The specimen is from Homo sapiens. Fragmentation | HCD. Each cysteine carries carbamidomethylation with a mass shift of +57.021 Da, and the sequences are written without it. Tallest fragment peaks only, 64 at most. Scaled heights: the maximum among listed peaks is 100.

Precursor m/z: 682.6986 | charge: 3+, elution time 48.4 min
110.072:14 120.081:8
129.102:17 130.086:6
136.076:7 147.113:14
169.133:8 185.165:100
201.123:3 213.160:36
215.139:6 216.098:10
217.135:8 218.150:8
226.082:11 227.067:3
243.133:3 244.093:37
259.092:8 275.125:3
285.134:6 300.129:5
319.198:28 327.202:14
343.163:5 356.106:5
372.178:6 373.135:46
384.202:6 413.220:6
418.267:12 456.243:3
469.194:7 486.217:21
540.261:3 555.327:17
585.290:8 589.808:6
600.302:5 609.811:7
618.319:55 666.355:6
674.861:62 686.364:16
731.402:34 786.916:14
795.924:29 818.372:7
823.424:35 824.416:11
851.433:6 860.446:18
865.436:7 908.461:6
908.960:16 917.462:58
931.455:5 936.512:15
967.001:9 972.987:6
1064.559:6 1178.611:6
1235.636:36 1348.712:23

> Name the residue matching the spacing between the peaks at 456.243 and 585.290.
The gap amounts to 129.047; the matching residue is glutamate (E) at residue mass 129.043.

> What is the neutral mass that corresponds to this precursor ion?
A neutral mass of 2045.074 Da follows from (m/z − 1.00728) × 3.

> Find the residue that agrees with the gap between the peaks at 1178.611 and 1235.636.
The spacing comes out at 57.025. That corresponds to glycine (G), residue mass 57.021.

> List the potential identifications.
LVNEEILGNQIHMHVTAK - 0.99

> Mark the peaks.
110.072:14 [imm. H] 120.081:8 [n/a]
129.102:17 [y1-H2O] 130.086:6 [y1-NH3]
136.076:7 [n/a] 147.113:14 [y1]
169.133:8 [n/a] 185.165:100 [a2]
201.123:3 [y2-NH3] 213.160:36 [b2]
215.139:6 [int. EI-CO] 216.098:10 [int. NE-CO]
217.135:8 [n/a] 218.150:8 [y2]
226.082:11 [int. NE-H2O] 227.067:3 [n/a]
243.133:3 [int. EI] 244.093:37 [int. NE]
259.092:8 [int. EE] 275.125:3 [n/a]
285.134:6 [n/a] 300.129:5 [int. GNQ]
319.198:28 [y3] 327.202:14 [b3]
343.163:5 [int. VNE] 356.106:5 [n/a]
372.178:6 [int. EEI] 373.135:46 [int. NEE]
384.202:6 [n/a] 413.220:6 [n/a]
418.267:12 [y4] 456.243:3 [b4]
469.194:7 [n/a] 486.217:21 [int. NEEI]
540.261:3 [n/a] 555.327:17 [y5]
585.290:8 [b5] 589.808:6 [y10(2+)]
600.302:5 [n/a] 609.811:7 [y11-NH3(2+)]
618.319:55 [y11(2+)] 666.355:6 [n/a]
674.861:62 [y12(2+)] 686.364:16 [y6]
731.402:34 [y13(2+)] 786.916:14 [y14-H2O(2+)]
795.924:29 [y14(2+)] 818.372:7 [n/a]
823.424:35 [y7] 824.416:11 [n/a]
851.433:6 [y15-H2O(2+)] 860.446:18 [y15(2+)]
865.436:7 [n/a] 908.461:6 [y16-H2O(2+)]
908.960:16 [y16-NH3(2+)] 917.462:58 [y16(2+)]
931.455:5 [n/a] 936.512:15 [y8]
967.001:9 [y17(2+)] 972.987:6 [n/a]
1064.559:6 [y9] 1178.611:6 [y10]
1235.636:36 [y11] 1348.712:23 [y12]

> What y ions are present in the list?
y1, y2, y3, y4, y5, y6, y7, y8, y9, y10, y11, y12, y13, y14, y15, y16 and y17.

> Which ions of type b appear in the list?
b2, b3, b4 and b5.

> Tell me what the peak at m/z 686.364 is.
The peak at m/z 686.364 is assigned to y6, which represents the last 6 residues (MHVTAK), charge 1+.

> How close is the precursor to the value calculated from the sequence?
The m/z calculates to 682.6982, so the error is +0.6 ppm.